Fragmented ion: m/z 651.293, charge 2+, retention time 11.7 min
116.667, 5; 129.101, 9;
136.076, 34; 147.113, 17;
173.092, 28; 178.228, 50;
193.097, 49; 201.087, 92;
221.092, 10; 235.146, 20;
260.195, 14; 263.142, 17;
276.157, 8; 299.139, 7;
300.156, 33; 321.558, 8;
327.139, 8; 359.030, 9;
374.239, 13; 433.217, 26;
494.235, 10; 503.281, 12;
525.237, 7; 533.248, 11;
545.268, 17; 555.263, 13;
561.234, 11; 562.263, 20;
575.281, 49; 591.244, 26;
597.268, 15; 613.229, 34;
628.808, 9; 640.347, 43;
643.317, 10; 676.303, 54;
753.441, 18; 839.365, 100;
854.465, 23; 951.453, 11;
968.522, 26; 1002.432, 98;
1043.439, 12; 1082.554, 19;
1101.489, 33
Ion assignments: 839.365 is y8; 1002.432 is y9; 201.087 is b2; 676.303 is y7; 136.076 is immonium Y; 300.156 is b3; 1101.489 is y10; 173.092 is a2; 433.217 is y5; 235.146 is int VY-CO; 562.263 is y6; 263.142 is int VY
Candidate: AEVYYNEGSGGR
Probability: 99%
Formula: C55H80N16O21
Calculated mass: 1300.5684 Da
From protein: Tubulin beta chain (TUBB1, Q84TG9)
Position in protein: 47-58
Observed mass: 1300.571 Da

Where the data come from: Organism of origin: Pyropia haitanensis. Conditions of this sample: material: thalli; treatment: hydrated (control). The proteins were cleaved with trypsin. The instrument was Orbitrap Fusion Lumos, and the fragmentation method was HCD.